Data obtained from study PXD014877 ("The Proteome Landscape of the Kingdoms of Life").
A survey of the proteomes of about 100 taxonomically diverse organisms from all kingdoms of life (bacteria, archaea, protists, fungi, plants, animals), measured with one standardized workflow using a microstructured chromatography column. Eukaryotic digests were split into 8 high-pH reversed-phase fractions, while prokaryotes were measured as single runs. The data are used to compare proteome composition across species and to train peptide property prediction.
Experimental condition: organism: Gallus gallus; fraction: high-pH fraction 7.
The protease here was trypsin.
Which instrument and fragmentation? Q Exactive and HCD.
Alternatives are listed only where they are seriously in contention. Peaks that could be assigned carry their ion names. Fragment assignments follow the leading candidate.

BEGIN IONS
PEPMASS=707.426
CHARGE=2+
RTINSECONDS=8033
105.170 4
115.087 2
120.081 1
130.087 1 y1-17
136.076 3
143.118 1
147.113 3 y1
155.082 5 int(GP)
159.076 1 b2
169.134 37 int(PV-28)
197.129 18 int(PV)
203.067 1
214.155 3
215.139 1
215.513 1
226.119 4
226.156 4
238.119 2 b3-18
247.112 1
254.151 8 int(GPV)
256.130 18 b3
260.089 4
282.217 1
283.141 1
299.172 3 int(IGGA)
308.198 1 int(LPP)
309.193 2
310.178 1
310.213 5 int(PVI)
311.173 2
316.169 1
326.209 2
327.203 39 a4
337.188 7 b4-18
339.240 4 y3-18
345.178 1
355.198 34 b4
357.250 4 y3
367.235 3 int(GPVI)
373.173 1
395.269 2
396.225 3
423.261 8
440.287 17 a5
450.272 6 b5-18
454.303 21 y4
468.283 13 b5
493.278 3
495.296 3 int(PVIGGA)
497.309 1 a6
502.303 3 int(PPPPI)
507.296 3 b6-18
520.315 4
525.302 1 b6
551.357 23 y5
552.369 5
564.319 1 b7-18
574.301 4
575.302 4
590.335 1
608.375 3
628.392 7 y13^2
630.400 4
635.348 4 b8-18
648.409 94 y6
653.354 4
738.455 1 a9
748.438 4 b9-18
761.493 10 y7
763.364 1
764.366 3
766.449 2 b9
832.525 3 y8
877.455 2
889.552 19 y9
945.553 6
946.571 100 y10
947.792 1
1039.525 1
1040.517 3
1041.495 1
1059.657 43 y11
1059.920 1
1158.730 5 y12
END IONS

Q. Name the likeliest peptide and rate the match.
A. TGPVIGGALPPPPIK - secure, 99%